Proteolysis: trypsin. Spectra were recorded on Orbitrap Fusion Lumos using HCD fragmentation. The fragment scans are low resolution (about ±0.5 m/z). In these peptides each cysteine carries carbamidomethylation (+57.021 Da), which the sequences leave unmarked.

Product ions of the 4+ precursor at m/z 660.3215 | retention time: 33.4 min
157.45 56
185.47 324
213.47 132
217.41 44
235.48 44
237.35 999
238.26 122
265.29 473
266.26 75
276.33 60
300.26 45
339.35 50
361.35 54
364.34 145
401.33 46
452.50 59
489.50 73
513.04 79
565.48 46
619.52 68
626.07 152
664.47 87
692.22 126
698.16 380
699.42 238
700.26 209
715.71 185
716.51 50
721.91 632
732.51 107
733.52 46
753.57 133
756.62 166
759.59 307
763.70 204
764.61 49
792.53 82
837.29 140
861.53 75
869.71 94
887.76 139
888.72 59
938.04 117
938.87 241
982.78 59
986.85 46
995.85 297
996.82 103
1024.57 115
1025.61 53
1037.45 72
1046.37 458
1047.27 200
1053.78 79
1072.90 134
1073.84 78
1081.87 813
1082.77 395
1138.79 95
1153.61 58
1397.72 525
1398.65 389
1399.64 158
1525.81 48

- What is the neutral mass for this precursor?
  It comes to 2637.257 Da, via (m/z − 1.00728) × 4.

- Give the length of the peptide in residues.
  22 residues in total.

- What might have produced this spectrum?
  TYVIATDTTFKPFEYENEKGER
P(correct): 99%

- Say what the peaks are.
  a2 = 237.35 | y18(2+) = 1081.87 | y11 = 1397.72 | b2 = 265.29 | y17(2+) = 1046.37 | y11 M+1 = 1398.65 | y17(3+) = 698.16 | y16(2+) = 995.85 | y11(2+) = 699.42 | y12(2+) = 763.70 | y15(3+) = 626.07 | b3 = 364.34 | y13(2+) = 837.29 | y14(2+) = 887.76 | y18-18(2+) = 1072.90 | y15(2+) = 938.04 | y8 = 1024.57 | y6 = 732.51 | y16(3+) = 664.47 | y20(3+) = 792.53 | y8(2+) = 513.04 | y7 = 861.53 | y4 = 489.50 | y9 = 1153.61 | y3 = 361.35 | y8 M+1 = 1025.61 | y12 = 1525.81 | y6 M+1 = 733.52

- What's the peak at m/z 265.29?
  m/z: 265.29 | Ion: b2 | Description: the first 2 residues (TY), charge 1+

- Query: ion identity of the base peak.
  Assignment for m/z 237.35: a2, i.e. the first 2 residues (TY), charge 1+, minus CO.